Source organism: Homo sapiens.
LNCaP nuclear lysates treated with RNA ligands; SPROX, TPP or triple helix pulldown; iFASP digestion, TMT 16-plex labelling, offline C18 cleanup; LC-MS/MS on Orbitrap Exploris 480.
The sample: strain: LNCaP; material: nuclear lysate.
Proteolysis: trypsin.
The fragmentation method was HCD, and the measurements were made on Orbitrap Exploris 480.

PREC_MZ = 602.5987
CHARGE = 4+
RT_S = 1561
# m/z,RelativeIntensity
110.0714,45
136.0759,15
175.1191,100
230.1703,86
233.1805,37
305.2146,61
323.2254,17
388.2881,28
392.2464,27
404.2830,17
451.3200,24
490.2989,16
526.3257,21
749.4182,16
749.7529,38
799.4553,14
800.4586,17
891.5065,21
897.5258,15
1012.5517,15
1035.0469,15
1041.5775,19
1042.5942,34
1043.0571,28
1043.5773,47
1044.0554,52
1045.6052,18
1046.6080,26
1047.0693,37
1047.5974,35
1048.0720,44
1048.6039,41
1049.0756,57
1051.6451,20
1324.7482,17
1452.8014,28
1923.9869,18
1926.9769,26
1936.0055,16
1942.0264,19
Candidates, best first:
#1 (tmtpro)-SMK(tmtpro)GAGTDEK(tmtpro)TLTR | 0.90
Chemical formula: C84[13C]21H182N22[15N]6O32S; Share of listed intensity explained: 24%; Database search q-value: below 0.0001; Protein: Annexin A6 (ANXA6, P08133); Protein positions: 611-624; Neutral mass: 2406.366 Da
Assigned peaks:
- y1, 175.1191
- whole tag, 305.2146
- y11, 1452.8014
- b1, 392.2464
- y6^2, 526.3257
- y6, 1051.6451
- y9, 1324.7482
- y4, 490.2989